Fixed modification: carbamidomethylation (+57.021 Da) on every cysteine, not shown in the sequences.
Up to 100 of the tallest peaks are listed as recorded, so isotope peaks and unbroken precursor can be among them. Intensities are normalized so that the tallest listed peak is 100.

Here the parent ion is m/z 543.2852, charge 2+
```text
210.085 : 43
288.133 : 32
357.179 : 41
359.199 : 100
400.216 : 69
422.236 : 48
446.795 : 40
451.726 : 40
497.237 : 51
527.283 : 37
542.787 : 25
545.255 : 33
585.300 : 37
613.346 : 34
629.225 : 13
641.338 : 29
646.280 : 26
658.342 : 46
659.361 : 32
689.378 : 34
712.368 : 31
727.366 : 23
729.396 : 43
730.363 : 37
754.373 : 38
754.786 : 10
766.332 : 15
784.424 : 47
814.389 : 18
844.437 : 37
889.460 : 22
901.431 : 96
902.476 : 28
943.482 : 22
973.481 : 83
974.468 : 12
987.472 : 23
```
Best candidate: IAGDAGIEPSR [90%]
Precursor mass error: +4.2 ppm
Backbone bonds with an ion: 4 of 10
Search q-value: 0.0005
From protein: Dihydropteroate synthase (folP, Q57DA1)
Protein positions: 170-180
Precursor neutral mass: 1084.556 Da
Peak identities: b4 357.18, y3 359.20, y6 658.34, y7-NH3 712.37, b8 727.37, y7 729.40, y9 901.43

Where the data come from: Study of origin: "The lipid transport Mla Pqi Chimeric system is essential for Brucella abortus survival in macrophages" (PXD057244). Taxon: Brucella abortus. Cells lysed with DDM buffer and sonicated; avidin blocking; MpcA-StrepTag affinity purification on MagStrep XT beads; FASP tryptic digestion; LC-MS/MS on a timsTOF Pro. Digestion protease: trypsin. The mass spectrometer used for acquisition was timsTOF Pro.